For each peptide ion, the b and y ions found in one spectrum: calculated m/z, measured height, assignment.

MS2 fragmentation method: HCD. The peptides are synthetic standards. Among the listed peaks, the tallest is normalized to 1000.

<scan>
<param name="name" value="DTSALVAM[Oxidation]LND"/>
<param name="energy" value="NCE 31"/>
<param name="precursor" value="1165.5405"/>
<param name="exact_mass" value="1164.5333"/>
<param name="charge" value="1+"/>
<mz>805.376 658.341 587.304 579.244 508.207 488.235 375.151 361.172 304.114 248.088 217.082</mz>
<y>180 510 450 230 230 1000 760 290 110 140 70</y>
<ann>"b8" "b7" "b6" "y5" "y4" "b5" "b4" "y3" "b3" "y2" "b2"</ann>
</scan>

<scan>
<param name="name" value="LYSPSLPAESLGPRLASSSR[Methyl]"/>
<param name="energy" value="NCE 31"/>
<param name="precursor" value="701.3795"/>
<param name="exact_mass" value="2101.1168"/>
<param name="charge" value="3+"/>
<mz>995.024 913.986 913.492 870.470 869.976 821.450 777.934 721.392 672.865 637.347 572.825 364.187 277.155 189.135</mz>
<y>50 300 500 330 530 180 120 1000 40 10 40 50 120 10</y>
<ann>"y19²⁺" "b18²⁺" "y18²⁺" "b17²⁺" "y17²⁺" "y16²⁺" "y15²⁺" "y14²⁺" "y13²⁺" "y12²⁺" "y11²⁺" "b3" "b2" "y1"</ann>
</scan>

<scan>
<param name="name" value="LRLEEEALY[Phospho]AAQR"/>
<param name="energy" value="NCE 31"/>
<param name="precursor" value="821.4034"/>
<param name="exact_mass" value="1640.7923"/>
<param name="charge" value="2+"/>
<mz>1467.688 1372.614 1339.629 1268.592 1259.530 1197.555 1130.488 1001.445 954.525 872.403 841.441 801.365 770.404 764.861 688.281 641.362 599.281 512.319 445.252 383.277 374.215 303.178 270.192 175.119</mz>
<y>450 660 420 250 210 290 450 520 510 970 400 450 790 310 460 590 300 610 340 220 170 410 550 1000</y>
<ann>"b12" "y11" "b11" "b10" "y10" "b9" "y9" "y8" "b8" "y7" "b7" "y6" "b6" "y12²⁺" "y5" "b5" "b9²⁺" "b4" "y4" "b3" "y3" "y2" "b2" "y1"</ann>
</scan>

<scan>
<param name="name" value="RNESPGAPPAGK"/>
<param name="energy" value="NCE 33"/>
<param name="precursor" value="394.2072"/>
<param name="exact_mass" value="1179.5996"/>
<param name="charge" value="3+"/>
<mz>712.337 694.388 641.300 597.336 584.279 540.314 487.226 469.277 400.194 372.224 347.698 321.154 275.171 271.151 235.142 204.134 186.616 147.113</mz>
<y>140 90 730 170 10 70 490 1000 460 530 100 10 130 150 280 220 30 50</y>
<ann>"b7" "y8" "b6" "y7" "b5" "y6" "b4" "y5" "b3" "y4" "y8²⁺" "b6²⁺" "y3" "b2" "y5²⁺" "y2" "y4²⁺" "y1"</ann>
</scan>

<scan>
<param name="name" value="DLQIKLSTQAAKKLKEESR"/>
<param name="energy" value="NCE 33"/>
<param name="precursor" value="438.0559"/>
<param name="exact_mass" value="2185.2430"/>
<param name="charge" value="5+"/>
<mz>1159.679 1088.642 1017.605 889.510 794.954 761.415 738.412 694.896 653.385 648.331 644.373 585.330 580.343 573.004 544.825 530.305 520.236 509.306 492.611 470.261 463.600 445.259 429.917 391.194 387.231 381.211 363.552 357.177 339.873 324.669 262.151 229.118 175.119</mz>
<y>20 30 40 240 170 420 390 180 50 350 250 20 1000 280 450 240 490 270 380 40 220 230 40 230 120 70 30 100 20 60 420 160 110</y>
<ann>"y10" "y9" "y8" "y7" "y14²⁺" "y6" "y13²⁺" "y12²⁺" "y17³⁺" "y5" "y11²⁺" "b11²⁺" "y10²⁺" "y15³⁺" "y9²⁺" "y14³⁺" "y4" "y8²⁺" "y13³⁺" "b4" "y12³⁺" "y7²⁺" "y11³⁺" "y3" "y10³⁺" "y6²⁺" "y9³⁺" "b3" "y8³⁺" "y5²⁺" "y2" "b2" "y1"</ann>
</scan>

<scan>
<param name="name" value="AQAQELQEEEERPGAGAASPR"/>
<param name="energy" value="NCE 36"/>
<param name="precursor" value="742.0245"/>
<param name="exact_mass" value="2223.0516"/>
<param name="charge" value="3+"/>
<mz>1012.985 977.467 939.512 913.437 898.427 848.916 792.374 783.411 728.345 686.358 663.823 641.325 629.337 599.302 558.299 534.781 528.241 501.278 470.260 430.241 399.199 392.209 359.204 272.172 271.140 200.103 175.119</mz>
<y>770 260 20 510 10 590 440 500 300 30 280 10 20 170 60 220 30 20 230 30 30 30 40 90 210 1000 90</y>
<ann>"y19²⁺" "y18²⁺" "y10" "y17²⁺" "b8" "y16²⁺" "y15²⁺" "y9" "y14²⁺" "y8" "y13²⁺" "b6" "y7" "y12²⁺" "y6" "y11²⁺" "b5" "y5" "y10²⁺" "y4" "b4" "y9²⁺" "y3" "y2" "b3" "b2" "y1"</ann>
</scan>

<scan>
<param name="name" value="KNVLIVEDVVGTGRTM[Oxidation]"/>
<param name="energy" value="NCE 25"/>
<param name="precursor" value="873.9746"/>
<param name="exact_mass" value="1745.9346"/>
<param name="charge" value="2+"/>
<mz>1292.651 1179.567 1109.656 1080.499 1010.588 951.456 836.429 796.493 740.928 737.361 667.450 638.293 568.382 480.223 455.298 423.202 342.214 243.145 166.053</mz>
<y>247 730 214 528 281 303 214 180 281 360 292 719 641 225 472 169 259 135 1000</y>
<ann>"y12" "y11" "b10" "y10" "b9" "y9" "y8" "b7" "b14²⁺" "y7" "b6" "y6" "b5" "y4" "b4" "y3" "b3" "b2" "y1"</ann>
</scan>

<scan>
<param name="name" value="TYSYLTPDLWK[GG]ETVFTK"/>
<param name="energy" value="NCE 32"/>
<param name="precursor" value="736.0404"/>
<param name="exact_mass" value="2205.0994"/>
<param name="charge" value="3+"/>
<mz>1578.816 1477.769 1380.716 1265.689 1152.605 971.501 966.525 846.454 789.912 739.388 729.345 724.388 633.348 595.345 576.806 494.297 483.766 395.229 352.150 265.118 248.160 147.113</mz>
<y>90 600 100 170 340 90 480 120 470 1000 40 490 100 270 130 130 40 440 220 720 280 230</y>
<ann>"y12" "y11" "y10" "y9" "y8" "y15²⁺" "y7" "y13²⁺" "y12²⁺" "y11²⁺" "b6" "y6" "y9²⁺" "y5" "y8²⁺" "y4" "y7²⁺" "y3" "b3" "b2" "y2" "y1"</ann>
</scan>

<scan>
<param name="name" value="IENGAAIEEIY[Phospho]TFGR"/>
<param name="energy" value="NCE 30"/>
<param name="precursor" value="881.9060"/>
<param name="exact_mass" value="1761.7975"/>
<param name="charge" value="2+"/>
<mz>1520.678 1406.635 1349.614 1278.577 1207.539 1094.455 965.413 836.370 723.286 556.273 480.257 379.209 357.177 243.134 232.140 175.119</mz>
<y>100 290 170 960 860 1000 210 340 450 80 190 110 80 280 90 200</y>
<ann>"y13" "y12" "y11" "y10" "y9" "y8" "y7" "y6" "y5" "b6" "y4" "y3" "b3" "b2" "y2" "y1"</ann>
</scan>

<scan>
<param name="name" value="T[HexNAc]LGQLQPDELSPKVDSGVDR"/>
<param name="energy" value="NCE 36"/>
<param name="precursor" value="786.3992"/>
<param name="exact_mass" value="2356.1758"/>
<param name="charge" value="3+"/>
<mz>1513.749 1416.697 1301.670 1172.627 1059.543 972.511 970.490 877.950 821.408 757.378 747.363 708.852 651.338 648.295 533.268 486.759 290.146 175.119</mz>
<y>1000 50 230 220 400 690 110 80 40 990 160 50 130 250 770 80 30 370</y>
<ann>"y14" "y13" "y12" "y11" "y10" "y9" "y18²⁺" "y16²⁺" "y15²⁺" "y14²⁺" "y7" "y13²⁺" "y12²⁺" "y6" "y5" "y9²⁺" "y2" "y1"</ann>
</scan>

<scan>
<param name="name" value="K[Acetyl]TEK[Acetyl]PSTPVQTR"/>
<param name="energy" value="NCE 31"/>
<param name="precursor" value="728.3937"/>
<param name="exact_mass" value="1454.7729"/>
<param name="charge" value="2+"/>
<mz>1285.675 1184.627 1055.584 885.479 788.426 701.394 600.346 571.309 528.296 443.243 404.225 401.203 276.167 272.160 175.119</mz>
<y>40 130 120 1000 50 40 160 90 40 30 30 110 20 150 20</y>
<ann>"y11" "y10" "y9" "y8" "y7" "y6" "y5" "b4" "y9²⁺" "y8²⁺" "y3" "b3" "y2" "b2" "y1"</ann>
</scan>

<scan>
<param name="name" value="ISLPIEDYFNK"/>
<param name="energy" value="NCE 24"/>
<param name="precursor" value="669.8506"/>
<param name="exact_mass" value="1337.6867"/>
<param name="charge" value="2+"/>
<mz>1225.610 1138.578 1025.494 928.441 815.357 686.314 571.287 569.793 513.251 411.260 408.224 314.207 261.156 201.123 147.113</mz>
<y>90 80 1000 60 90 40 40 460 910 10 20 40 20 170 10</y>
<ann>"y10" "y9" "y8" "y7" "y6" "y5" "y4" "y9²⁺" "y8²⁺" "b4" "y3" "b3" "y2" "b2" "y1"</ann>
</scan>

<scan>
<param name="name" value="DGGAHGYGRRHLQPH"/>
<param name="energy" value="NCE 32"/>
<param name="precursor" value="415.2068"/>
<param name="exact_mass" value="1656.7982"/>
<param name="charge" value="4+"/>
<mz>703.345 679.353 631.331 610.823 582.313 514.931 501.583 495.924 494.272 476.917 453.238 407.551 394.220 388.544 316.169 301.114 253.130 230.077 173.056 156.077</mz>
<y>40 80 20 540 50 370 40 450 20 290 1000 580 10 20 50 10 260 160 200 370</y>
<ann>"b13²⁺" "y11²⁺" "y5" "y10²⁺" "y9²⁺" "y14³⁺" "b14³⁺" "y13³⁺" "y4" "y12³⁺" "y11³⁺" "y10³⁺" "y6²⁺" "y9³⁺" "y5²⁺" "b4" "y2" "b3" "b2" "y1"</ann>
</scan>

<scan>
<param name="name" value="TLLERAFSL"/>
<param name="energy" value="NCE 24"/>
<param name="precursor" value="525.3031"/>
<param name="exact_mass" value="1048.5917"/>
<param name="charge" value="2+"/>
<mz>948.551 918.504 835.467 831.472 722.383 684.404 613.367 593.341 474.779 459.756 437.239 418.237 416.240 366.202 328.223 219.134 215.139 132.102</mz>
<y>30 110 1000 250 220 50 20 60 20 50 10 90 10 20 50 200 440 60</y>
<ann>"y8" "b8" "y7" "b7" "y6" "b6" "b5" "y5" "y8²⁺" "b8²⁺" "y4" "y7²⁺" "b7²⁺" "y3" "b3" "y2" "b2" "y1"</ann>
</scan>